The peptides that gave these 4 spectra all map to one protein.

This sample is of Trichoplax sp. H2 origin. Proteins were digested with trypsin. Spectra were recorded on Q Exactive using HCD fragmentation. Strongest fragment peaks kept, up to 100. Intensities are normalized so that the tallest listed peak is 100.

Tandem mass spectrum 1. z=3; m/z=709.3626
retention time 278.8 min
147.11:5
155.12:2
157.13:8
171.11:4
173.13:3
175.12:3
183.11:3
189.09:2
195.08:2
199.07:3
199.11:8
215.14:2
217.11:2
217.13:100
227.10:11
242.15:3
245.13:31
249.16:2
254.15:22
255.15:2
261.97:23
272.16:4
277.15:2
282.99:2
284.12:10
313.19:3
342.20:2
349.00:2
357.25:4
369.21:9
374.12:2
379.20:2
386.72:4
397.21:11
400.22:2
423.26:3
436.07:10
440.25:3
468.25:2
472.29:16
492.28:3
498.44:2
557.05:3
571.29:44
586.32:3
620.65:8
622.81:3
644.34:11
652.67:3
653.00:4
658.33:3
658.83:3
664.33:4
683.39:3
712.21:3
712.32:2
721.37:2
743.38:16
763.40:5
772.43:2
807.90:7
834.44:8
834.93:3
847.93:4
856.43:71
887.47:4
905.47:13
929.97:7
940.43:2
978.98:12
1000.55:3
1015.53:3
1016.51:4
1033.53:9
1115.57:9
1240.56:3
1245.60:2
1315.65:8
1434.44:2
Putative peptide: AVPFPEGLAEDIDKGDVTPR (very high, 99%)
Fragment matches: 856.43 y16++; 472.29 y4; 743.38 y14++; 644.34 y6; 397.21 int. PEGL; 284.12 int. PEG; 1115.57 y10; 1315.65 y12; 929.97 y17++; 807.90 y15++; 171.11 b2; 887.47 y8; 386.72 y7++; 242.15 int. GLA; 658.83 y12++ iso1; 658.33 y12++; 1000.55 y9; 175.12 y1; 622.81 y11++; 772.43 y7; 400.22 int. KGDV; 468.25 int. PEGLA; 255.15 y2-NH3
Probable second peptide in the scan: ISAIQAAVGDLMTK (2+, m/z 709.39): 147.11 y1; 272.16 b3; 379.20 y3; 492.28 y4; 664.33 y6; 763.40 y7; 834.44 y8; 905.47 y9; 1033.53 y10

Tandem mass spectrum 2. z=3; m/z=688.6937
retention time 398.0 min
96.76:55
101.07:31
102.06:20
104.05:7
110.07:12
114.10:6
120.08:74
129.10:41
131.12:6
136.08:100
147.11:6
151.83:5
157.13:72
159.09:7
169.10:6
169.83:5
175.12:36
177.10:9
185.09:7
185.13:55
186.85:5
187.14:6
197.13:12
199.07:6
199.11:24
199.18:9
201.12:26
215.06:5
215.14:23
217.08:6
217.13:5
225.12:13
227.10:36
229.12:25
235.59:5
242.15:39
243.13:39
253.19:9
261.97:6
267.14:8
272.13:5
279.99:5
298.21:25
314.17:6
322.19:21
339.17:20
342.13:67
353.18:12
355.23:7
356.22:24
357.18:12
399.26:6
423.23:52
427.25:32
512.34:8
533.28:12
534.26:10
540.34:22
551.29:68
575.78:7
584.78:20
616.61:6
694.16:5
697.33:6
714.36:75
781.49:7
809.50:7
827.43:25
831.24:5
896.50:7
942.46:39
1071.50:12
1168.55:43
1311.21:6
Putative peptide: ALLELQLDPEDLYQTFR (very high, 99%)
Fragment matches: 136.08 Y immonium; 714.36 y5; 120.08 F immonium; 157.13 a2; 551.29 y4; 342.13 int. DPE; 185.13 b2; 423.23 y3; 1168.55 y9; 243.13 int. LE; 242.15 int. LQ; 942.46 y7; 175.12 y1; 227.10 int. PE; 427.25 b4; 101.07 Q immonium; 201.12 int. LD-CO; 827.43 y6; 298.21 b3; 229.12 int. LD; 356.22 int. LLE; 199.11 int. PE-CO; 215.14 int. LE-CO; 540.34 b5; 322.19 y2; 102.06 E immonium; 584.78 y9++; 225.12 int. LE-H2O; 533.28 y4-H2O; 357.18 int. QLD; 1071.50 y8; 534.26 y4-NH3; 267.14 y4-H2O++; 512.34 a5; 575.78 y9-H2O++; 781.49 b7; 896.50 b8; 355.23 int. LQL; 697.33 y5-NH3; 399.26 a4

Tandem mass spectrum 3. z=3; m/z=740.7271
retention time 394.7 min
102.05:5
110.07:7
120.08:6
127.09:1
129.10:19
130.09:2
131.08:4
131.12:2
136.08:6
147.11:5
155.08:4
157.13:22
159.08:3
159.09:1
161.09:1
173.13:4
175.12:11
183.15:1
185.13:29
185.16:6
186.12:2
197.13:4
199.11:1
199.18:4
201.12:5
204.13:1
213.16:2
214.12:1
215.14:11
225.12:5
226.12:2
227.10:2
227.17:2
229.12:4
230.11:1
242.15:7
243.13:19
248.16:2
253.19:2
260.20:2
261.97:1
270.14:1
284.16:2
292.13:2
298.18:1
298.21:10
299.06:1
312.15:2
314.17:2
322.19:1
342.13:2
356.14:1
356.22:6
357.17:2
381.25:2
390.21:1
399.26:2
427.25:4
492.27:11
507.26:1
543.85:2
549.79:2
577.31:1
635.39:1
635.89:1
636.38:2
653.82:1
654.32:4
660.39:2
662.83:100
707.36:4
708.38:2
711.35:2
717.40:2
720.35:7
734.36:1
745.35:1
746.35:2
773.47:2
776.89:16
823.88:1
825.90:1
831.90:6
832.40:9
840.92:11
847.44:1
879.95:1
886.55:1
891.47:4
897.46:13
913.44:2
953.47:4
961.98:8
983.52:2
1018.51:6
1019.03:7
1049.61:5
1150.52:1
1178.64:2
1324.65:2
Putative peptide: ALLELQLDPEDLYQTFRR (very high, 99%)
Fragment matches: 662.83 y10++; 185.13 b2; 157.13 a2; 243.13 int. LE; 776.89 y12++; 897.46 y14++; 840.92 y13++; 492.27 y7++; 215.14 int. LE-CO; 175.12 y1; 298.21 b3; 832.40 y13-NH3++; 961.98 y15++; 242.15 int. LQ; 720.35 y11++; 120.08 F immonium; 136.08 Y immonium; 831.90 y13-H2O++; 356.22 int. LLE; 102.05 E immonium; 225.12 int. LE-H2O; 201.12 int. LD-CO; 229.12 int. LD; 427.25 b4; 953.47 y15-NH3++; 654.32 y10-NH3++; 199.18 int. LL-CO; 549.79 y8++; 227.17 int. LL; 292.13 int. YQ; 399.26 a4; 342.13 int. DPE; 357.17 int. QLD; 227.10 int. PE; 230.11 int. QT; 199.11 int. PE-CO

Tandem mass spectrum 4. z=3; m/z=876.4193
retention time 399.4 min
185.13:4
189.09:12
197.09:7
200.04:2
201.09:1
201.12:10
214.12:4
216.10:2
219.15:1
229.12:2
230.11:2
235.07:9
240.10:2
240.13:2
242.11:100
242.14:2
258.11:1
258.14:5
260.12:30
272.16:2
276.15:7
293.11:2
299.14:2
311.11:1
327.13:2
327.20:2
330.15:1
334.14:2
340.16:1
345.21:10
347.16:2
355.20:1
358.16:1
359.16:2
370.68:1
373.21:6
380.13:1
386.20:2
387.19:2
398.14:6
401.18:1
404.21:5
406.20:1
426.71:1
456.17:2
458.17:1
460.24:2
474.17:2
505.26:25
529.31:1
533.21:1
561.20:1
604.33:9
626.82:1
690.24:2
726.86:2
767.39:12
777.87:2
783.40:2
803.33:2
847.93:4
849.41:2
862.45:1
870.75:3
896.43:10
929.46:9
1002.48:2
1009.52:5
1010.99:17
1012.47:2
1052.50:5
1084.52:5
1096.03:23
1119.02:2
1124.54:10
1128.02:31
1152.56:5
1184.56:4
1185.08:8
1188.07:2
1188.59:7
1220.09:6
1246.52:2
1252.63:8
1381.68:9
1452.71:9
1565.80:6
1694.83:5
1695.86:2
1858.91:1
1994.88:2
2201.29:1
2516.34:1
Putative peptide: STAISM(+15.99)YYELAEKDLEYVTQEK (very high, 99%)
Fragment matches: 242.11 b3-H2O; 1128.02 y18++; 260.12 b3; 505.26 y4; 1096.03 y18-CH4SO++; 1010.99 y16++; 767.39 y6; 189.09 b2; 345.21 a4; 201.12 int. IS; 1124.54 y9; 896.43 y7; 604.33 y5; 1452.71 y12; 1381.68 y11; 929.46 y15++; 235.07 int. SM(+15.99); 1252.63 y10; 276.15 y2; 1220.09 y20++; 398.14 int. SM(+15.99)Y; 373.21 b4; 1565.80 y13; 258.14 y2-H2O; 1084.52 y17++; 1152.56 y19-CH4SO++; 1009.52 y8; 404.21 y3; 1694.83 y14; 1184.56 y19++; 185.13 int. AI; 847.93 y14++; 870.75 prec-NH3+++; 387.19 y3-NH3; 456.17 int. YYE; 1012.47 b17++; 293.11 int. YE; 783.40 y13++; 1002.48 y16-NH3++; 1119.02 y18-H2O++; 272.16 int. AIS; 386.20 y3-H2O; 726.86 y12++; 327.13 int. YY; 474.17 int. M(+15.99)YY; 240.10 int. QE-H2O; 230.11 int. TQ; 299.14 int. YY-CO; 359.16 int. TQE; 229.12 int. DL; 460.24 b5; 626.82 y10++; 311.11 int. M(+15.99)Y; 258.11 int. QE; 380.13 int. SM(+15.99)Y-H2O; 406.20 int. YEL; 201.09 int. AE; 355.20 b4-H2O; 561.20 int. SM(+15.99)YY; 358.16 int. DLE

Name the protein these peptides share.
Tr-type G domain-containing protein (TRIADDRAFT_37398, B3RSP1, Trichoplax adhaerens).

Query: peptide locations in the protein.
STAISMYYELAEKDLEYVTQEK (60-81), ALLELQLDPEDLYQTFR (151-167), ALLELQLDPEDLYQTFRR (151-168), AVPFPEGLAEDIDKGDVTPR (576-595).

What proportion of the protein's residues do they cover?
Residue count: 60 covered of 828 total (7%).